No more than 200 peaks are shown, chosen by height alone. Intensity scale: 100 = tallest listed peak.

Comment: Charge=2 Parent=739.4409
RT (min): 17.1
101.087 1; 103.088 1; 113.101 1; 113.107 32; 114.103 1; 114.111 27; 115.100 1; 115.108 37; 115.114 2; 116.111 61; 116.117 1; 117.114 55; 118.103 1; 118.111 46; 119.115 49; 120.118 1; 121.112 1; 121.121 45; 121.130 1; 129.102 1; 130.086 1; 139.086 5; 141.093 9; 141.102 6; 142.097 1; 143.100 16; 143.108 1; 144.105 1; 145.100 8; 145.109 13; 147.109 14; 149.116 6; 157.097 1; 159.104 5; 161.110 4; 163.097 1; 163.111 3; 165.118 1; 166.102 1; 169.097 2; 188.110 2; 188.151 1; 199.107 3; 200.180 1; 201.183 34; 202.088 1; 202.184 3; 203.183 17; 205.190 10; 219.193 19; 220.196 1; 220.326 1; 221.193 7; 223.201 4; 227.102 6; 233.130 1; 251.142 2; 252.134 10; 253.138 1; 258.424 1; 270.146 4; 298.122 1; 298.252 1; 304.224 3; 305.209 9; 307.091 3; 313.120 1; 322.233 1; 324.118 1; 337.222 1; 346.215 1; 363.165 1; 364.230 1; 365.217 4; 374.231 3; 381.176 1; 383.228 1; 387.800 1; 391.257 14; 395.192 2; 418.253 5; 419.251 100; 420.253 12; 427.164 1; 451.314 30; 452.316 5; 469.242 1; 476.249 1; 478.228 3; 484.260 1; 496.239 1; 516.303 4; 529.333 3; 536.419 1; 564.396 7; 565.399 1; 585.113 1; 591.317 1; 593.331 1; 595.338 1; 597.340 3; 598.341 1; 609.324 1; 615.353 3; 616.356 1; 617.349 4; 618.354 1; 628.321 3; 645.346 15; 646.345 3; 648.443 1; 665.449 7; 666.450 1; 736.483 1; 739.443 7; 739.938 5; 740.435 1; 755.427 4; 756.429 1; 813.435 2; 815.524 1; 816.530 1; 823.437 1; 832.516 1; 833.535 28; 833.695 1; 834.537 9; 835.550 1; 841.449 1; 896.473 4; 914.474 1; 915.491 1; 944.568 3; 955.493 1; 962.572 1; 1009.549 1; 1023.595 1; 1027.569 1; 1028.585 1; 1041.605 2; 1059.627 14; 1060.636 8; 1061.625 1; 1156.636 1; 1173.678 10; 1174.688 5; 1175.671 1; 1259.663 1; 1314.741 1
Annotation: y1 = 451.314 | y2 = 564.396 | y3 = 665.449 | y4 = 736.483 | y5 = 833.535 | y6 = 962.572 | y7 = 1059.627 | b1 = 419.251 | b2 = 516.303 | b3 = 645.346 | b5 = 813.435 | b6 = 914.474 | b7 = 1027.569 | y5-H2O = 815.524 | y6-H2O = 944.568 | y7-H2O = 1041.605 | b3-NH3 = 628.321 | b6-H2O = 896.473 | b7-H2O = 1009.549 | a1 = 391.257 | a3 = 617.349 | p++ = 739.443 | int(PA-CO) = 141.102 | int(PA) = 169.097 | int(PE-CO) = 199.107 | int(PE) = 227.102 | int(PATI) = 383.228 | int(PEPA) = 395.192 | int(PEPAT) = 496.239 | tag ion = 305.209 | tag reporter = 113.101 | tag reporter = 113.107 | tag reporter = 114.103 | tag reporter = 114.111 | tag reporter = 115.108 | tag reporter = 115.114 | tag reporter = 116.111 | tag reporter = 116.117 | tag reporter = 117.114 | tag reporter = 118.103 | tag reporter = 118.111 | tag reporter = 119.115 | tag reporter = 120.118 | tag reporter = 121.112 | tag reporter = 121.121 | b1 isotope = 420.253 | y1 isotope = 452.316 | y2 isotope = 565.399 | a3 isotope = 618.354 | b3 isotope = 646.345 | y3 isotope = 666.450 | y5-H2O isotope = 816.530 | y5 isotope = 834.537 | y7 isotope = 1060.636
ID: [iTRAQ8plex]-NPEPATIK[iTRAQ8plex], probability 99%
Mods: an iTRAQ 8-plex tag on the N-terminus and an iTRAQ 8-plex tag on K8
Theoretical neutral mass: 1476.8762 Da
Bonds covered: 7 of 7
Species: Microcystis aeruginosa
Measured neutral mass: 1476.867 Da
Order taken from the database: none

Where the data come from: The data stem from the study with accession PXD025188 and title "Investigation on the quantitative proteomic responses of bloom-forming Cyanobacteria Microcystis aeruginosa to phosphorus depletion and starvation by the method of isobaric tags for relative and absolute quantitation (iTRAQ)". The biological source of the sample is Microcystis aeruginosa. The sample: strain: FACHB-905; material: cells; medium: BG-11 with varied phosphorus; time: 7 days; mixed conditions: phosphorus 5.4 mg/L (2 replicates), 0.054 mg/L (3 replicates), 0 mg/L (3 replicates); fraction: SCX fraction 7. Proteolysis: trypsin. Instrument used: Q Exactive HF. Fragmentation used: HCD.